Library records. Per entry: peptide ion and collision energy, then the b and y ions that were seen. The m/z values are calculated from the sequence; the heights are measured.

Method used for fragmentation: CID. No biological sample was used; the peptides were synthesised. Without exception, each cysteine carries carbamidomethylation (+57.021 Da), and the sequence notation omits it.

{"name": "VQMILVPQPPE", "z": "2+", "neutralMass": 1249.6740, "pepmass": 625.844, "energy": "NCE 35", "data": [[228.13,1,"b2+"],[245.11,2,"y2+"],[342.17,19,"y3+"],[359.17,2,"b3+"],[470.22,1,"y4+"],[472.26,7,"b4+"],[567.28,100,"y5+"],[585.34,68,"b5+"],[666.35,84,"y6+"],[684.41,100,"b6+"],[779.43,8,"y7+"],[781.46,1,"b7+"],[892.51,2,"y8+"],[909.52,18,"b8+"],[1006.58,1,"b9+"],[1023.55,1,"y9+"],[1103.63,1,"b10+"],[1151.61,1,"y10+"]]}

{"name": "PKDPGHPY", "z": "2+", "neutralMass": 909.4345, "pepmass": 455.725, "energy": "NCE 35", "data": [[182.08,1,"y1+"],[219.62,1,"b4++"],[226.15,29,"b2+"],[237.11,1,"y4++"],[279.13,67,"y2+"],[285.64,1,"y5++"],[316.66,2,"b6++"],[341.18,53,"b3+"],[343.15,1,"y6++"],[365.19,7,"b7++"],[407.20,21,"y7++"],[416.19,2,"y3+"],[438.23,3,"b4+"],[473.21,1,"y4+"],[495.26,1,"b5+"],[570.27,100,"y5+"],[632.32,65,"b6+"],[685.29,49,"y6+"],[729.37,1,"b7+"],[813.39,5,"y7+"]]}

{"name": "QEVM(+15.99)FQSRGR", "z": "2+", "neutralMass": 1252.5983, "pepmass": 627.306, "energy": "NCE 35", "data": [[175.12,1,"y1+"],[232.14,17,"y2+"],[258.11,13,"b2+"],[302.17,4,"y5++"],[357.18,10,"b3+"],[375.70,2,"y6++"],[388.24,6,"y3+"],[449.22,5,"y7++"],[475.27,12,"y4+"],[498.76,100,"y8++"],[504.21,9,"b4+"],[540.25,17,"b9++"],[563.28,18,"y9++"],[603.33,25,"y5+"],[651.28,5,"b5+"],[750.40,8,"y6+"],[779.34,6,"b6+"],[866.37,5,"b7+"],[897.44,8,"y7+"],[996.50,2,"y8+"],[1022.47,4,"b8+"],[1079.49,14,"b9+"],[1125.55,5,"y9+"]]}

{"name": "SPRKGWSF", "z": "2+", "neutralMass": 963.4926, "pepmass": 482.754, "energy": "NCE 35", "data": [[166.09,29,"y1+"],[185.09,4,"b2+"],[235.15,11,"b4++"],[253.12,58,"y2+"],[263.66,2,"b5++"],[312.66,9,"y5++"],[341.19,17,"b3+"],[356.70,64,"b6++"],[400.21,100,"b7++"],[439.20,50,"y3+"],[439.24,50,"y7++"],[469.29,29,"b4+"],[496.22,1,"y4+"],[526.31,20,"b5+"],[624.31,27,"y5+"],[712.39,92,"b6+"],[780.42,9,"y6+"],[799.42,17,"b7+"],[877.47,1,"y7+"]]}

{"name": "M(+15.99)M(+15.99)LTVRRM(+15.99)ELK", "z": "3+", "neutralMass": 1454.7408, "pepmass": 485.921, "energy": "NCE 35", "data": [[147.11,3,"y1+"],[195.12,1,"y3++"],[260.20,33,"y2+"],[268.64,1,"y4++"],[295.08,5,"b2+"],[346.69,1,"y5++"],[382.69,1,"b6++"],[389.24,1,"y3+"],[408.16,2,"b3+"],[424.74,2,"y6++"],[460.74,3,"b7++"],[474.28,19,"y7++"],[509.21,1,"b4+"],[524.80,9,"y8++"],[534.26,1,"b8++"],[536.27,2,"y4+"],[581.34,45,"y9++"],[598.78,100,"b9++"],[608.28,1,"b5+"],[655.32,26,"b10++"],[692.38,1,"y5+"],[764.38,1,"b6+"],[848.48,1,"y6+"],[920.48,1,"b7+"],[947.55,1,"y7+"],[1048.59,1,"y8+"]]}

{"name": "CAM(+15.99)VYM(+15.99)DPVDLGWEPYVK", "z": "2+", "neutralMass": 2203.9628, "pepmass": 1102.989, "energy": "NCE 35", "data": [[379.11,13,"b3+"],[409.24,3,"y3+"],[478.18,14,"b4+"],[506.30,77,"y4+"],[603.31,1,"y10++"],[635.34,25,"y5+"],[641.24,15,"b5+"],[709.35,1,"y12++"],[782.87,1,"y13++"],[788.28,16,"b6+"],[821.42,18,"y6+"],[864.40,2,"y14++"],[878.44,95,"y7+"],[903.30,41,"b7+"],[913.94,3,"y15++"],[987.45,15,"y16++"],[991.52,49,"y8+"],[1022.97,1,"y17++"],[1106.55,2,"y9+"],[1205.62,4,"y10+"],[1214.45,23,"b10+"],[1302.67,100,"y11+"],[1327.54,53,"b11+"],[1384.56,12,"b12+"],[1417.70,60,"y12+"],[1564.74,45,"y13+"],[1570.64,32,"b13+"],[1699.68,68,"b14+"],[1727.80,50,"y14+"],[1796.73,1,"b15+"],[1826.87,14,"y15+"],[1959.80,3,"b16+"],[1973.90,1,"y16+"]]}

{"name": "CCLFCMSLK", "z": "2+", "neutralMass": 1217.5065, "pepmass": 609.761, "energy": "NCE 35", "data": [[260.20,6,"y2+"],[321.07,32,"b2+"],[347.23,12,"y3+"],[393.19,4,"y6++"],[434.15,41,"b3+"],[478.27,21,"y4+"],[529.75,7,"y8++"],[581.22,54,"b4+"],[638.30,54,"y5+"],[741.25,7,"b5+"],[785.37,100,"y6+"],[872.29,6,"b6+"],[898.45,87,"y7+"],[959.32,4,"b7+"],[1058.48,5,"y8+"],[1072.41,8,"b8+"]]}

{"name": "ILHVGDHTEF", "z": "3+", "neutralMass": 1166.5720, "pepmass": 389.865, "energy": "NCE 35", "data": [[166.09,18,"y1+"],[182.62,1,"b3++"],[227.18,1,"b2+"],[232.15,1,"b4++"],[260.67,1,"b5++"],[267.12,1,"y4++"],[295.13,1,"y2+"],[318.18,1,"b6++"],[324.63,1,"y5++"],[353.15,1,"y6++"],[364.23,5,"b3+"],[386.71,1,"b7++"],[396.18,1,"y3+"],[402.68,2,"y7++"],[437.23,7,"b8++"],[463.30,2,"b4+"],[471.21,6,"y8++"],[501.75,100,"b9++"],[527.75,45,"y9++"],[533.24,1,"y4+"],[635.35,1,"b6+"],[648.26,1,"y5+"],[705.28,1,"y6+"],[772.41,1,"b7+"],[804.35,1,"y7+"],[873.46,1,"b8+"]]}

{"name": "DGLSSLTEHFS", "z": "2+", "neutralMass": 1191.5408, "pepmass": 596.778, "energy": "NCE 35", "data": [[173.06,1,"b2+"],[253.12,7,"y2+"],[286.14,23,"b3+"],[367.18,1,"y6++"],[373.17,16,"b4+"],[390.18,12,"y3+"],[410.70,1,"y7++"],[454.21,3,"y8++"],[460.20,4,"b5+"],[470.72,7,"b9++"],[510.75,12,"y9++"],[519.22,20,"y4+"],[544.26,20,"b10++"],[573.29,23,"b6+"],[620.27,64,"y5+"],[674.34,8,"b7+"],[733.35,24,"y6+"],[803.38,7,"b8+"],[820.38,50,"y7+"],[907.42,100,"y8+"],[940.44,21,"b9+"],[1020.50,1,"y9+"],[1077.52,1,"y10+"],[1087.51,3,"b10+"]]}

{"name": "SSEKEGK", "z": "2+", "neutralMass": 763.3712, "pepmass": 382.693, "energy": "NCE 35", "data": [[147.11,29,"y1+"],[175.07,24,"b2+"],[204.13,100,"y2+"],[231.14,1,"y4++"],[281.13,1,"b5++"],[295.66,6,"y5++"],[304.11,5,"b3+"],[309.64,1,"b6++"],[333.18,18,"y3+"],[339.18,62,"y6++"],[432.21,22,"b4+"],[461.27,38,"y4+"],[561.25,92,"b5+"],[590.31,80,"y5+"],[618.27,13,"b6+"],[677.35,11,"y6+"]]}

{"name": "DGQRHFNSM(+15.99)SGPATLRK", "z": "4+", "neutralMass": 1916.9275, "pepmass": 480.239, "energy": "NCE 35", "data": [[147.11,4,"y1+"],[152.11,1,"y2++"],[173.06,1,"b2+"],[173.12,1,"y4+++"],[196.80,1,"y5+++"],[208.65,2,"y3++"],[229.11,1,"b4++"],[229.15,1,"y6+++"],[259.18,8,"y4++"],[277.17,1,"y8+++"],[285.80,1,"b7+++"],[294.70,1,"y5++"],[297.64,9,"b5++"],[301.11,1,"b3+"],[303.21,6,"y2+"],[314.81,1,"b8+++"],[326.18,1,"y9+++"],[343.22,42,"y6++"],[355.19,3,"y10+++"],[363.82,8,"b9+++"],[371.17,22,"b6++"],[371.73,22,"y7++"],[392.83,12,"b10+++"],[393.20,12,"y11+++"],[411.84,16,"b11+++"],[415.25,9,"y8++"],[416.30,29,"y3+"],[428.20,22,"b7++"],[442.23,27,"y12+++"],[444.19,18,"b12+++"],[457.22,18,"b4+"],[471.71,95,"b8++"],[487.91,3,"y13+++"],[488.77,4,"y9++"],[501.55,8,"b14+++"],[517.35,59,"y4+"],[532.28,21,"y10++"],[539.25,10,"b15+++"],[539.95,14,"y14+++"],[545.23,26,"b9++"],[582.63,13,"y15+++"],[588.38,41,"y5+"],[588.75,41,"b10++"],[589.30,42,"y11++"],[591.28,17,"b16+++"],[594.27,20,"b5+"],[617.26,100,"b11++"],[662.84,9,"y12++"],[665.78,2,"b12++"],[685.44,33,"y6+"],[701.30,16,"b13++"],[731.37,1,"y13++"],[741.34,2,"b6+"],[742.46,5,"y7+"],[751.83,2,"b14++"],[808.37,1,"b15++"],[809.42,1,"y14++"],[829.49,2,"y8+"],[855.39,1,"b7+"],[873.45,1,"y15++"],[886.42,1,"b16++"],[942.42,1,"b8+"],[976.52,1,"y9+"],[1063.56,1,"y10+"],[1089.45,1,"b9+"],[1233.51,1,"b11+"]]}

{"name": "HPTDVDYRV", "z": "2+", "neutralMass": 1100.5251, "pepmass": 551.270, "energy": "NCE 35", "data": [[235.12,45,"b2+"],[274.19,4,"y2+"],[275.63,1,"b5++"],[276.64,1,"y4++"],[326.18,1,"y5++"],[333.15,1,"b6++"],[336.17,9,"b3+"],[434.21,5,"y7++"],[437.25,100,"y3+"],[451.19,3,"b4+"],[482.74,53,"y8++"],[492.73,30,"b8++"],[552.28,1,"y4+"],[651.35,4,"y5+"],[665.29,48,"b6+"],[766.37,9,"y6+"],[828.35,1,"b7+"],[867.42,32,"y7+"],[964.47,13,"y8+"],[984.45,1,"b8+"]]}

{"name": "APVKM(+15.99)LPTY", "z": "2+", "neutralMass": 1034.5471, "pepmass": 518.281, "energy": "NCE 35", "data": [[169.10,7,"b2+"],[182.08,20,"y1+"],[268.17,7,"b3+"],[272.15,1,"b5++"],[283.13,11,"y2+"],[328.69,2,"b6++"],[377.22,14,"b7++"],[380.18,60,"y3+"],[384.70,1,"y6++"],[396.26,6,"b4+"],[427.74,64,"b8++"],[434.24,8,"y7++"],[482.76,100,"y8++"],[493.27,5,"y4+"],[543.30,3,"b5+"],[640.30,3,"y5+"],[656.38,78,"b6+"],[753.43,9,"b7+"],[768.40,28,"y6+"],[854.48,28,"b8+"],[867.46,19,"y7+"],[964.52,1,"y8+"]]}

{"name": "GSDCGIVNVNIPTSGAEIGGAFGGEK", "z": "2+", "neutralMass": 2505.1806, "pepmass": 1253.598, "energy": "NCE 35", "data": [[390.20,1,"y4+"],[477.14,1,"b5+"],[537.27,2,"y5+"],[590.22,1,"b6+"],[590.29,1,"y13++"],[608.30,1,"y6+"],[640.81,1,"y14++"],[665.33,1,"y7+"],[689.29,3,"b7+"],[689.34,3,"y15++"],[722.35,8,"y8+"],[803.34,1,"b8+"],[835.43,3,"y9+"],[902.40,5,"b9+"],[909.46,1,"y19++"],[964.47,3,"y10+"],[1015.53,1,"y21++"],[1016.45,2,"b10+"],[1035.51,2,"y11+"],[1044.04,1,"y22++"],[1092.53,4,"y12+"],[1124.06,2,"y23++"],[1129.53,24,"b11+"],[1179.56,4,"y13+"],[1181.57,1,"y24++"],[1226.58,1,"b12+"],[1280.61,1,"y14+"],[1327.63,1,"b13+"],[1377.66,100,"y15+"],[1414.66,1,"b14+"],[1471.68,1,"b15+"],[1490.75,9,"y16+"],[1542.72,1,"b16+"],[1604.79,20,"y17+"],[1671.76,2,"b17+"],[1703.86,5,"y18+"],[1784.85,4,"b18+"],[1817.90,12,"y19+"],[1841.87,1,"b19+"],[1898.89,1,"b20+"],[1916.97,5,"y20+"],[1969.93,1,"b21+"]]}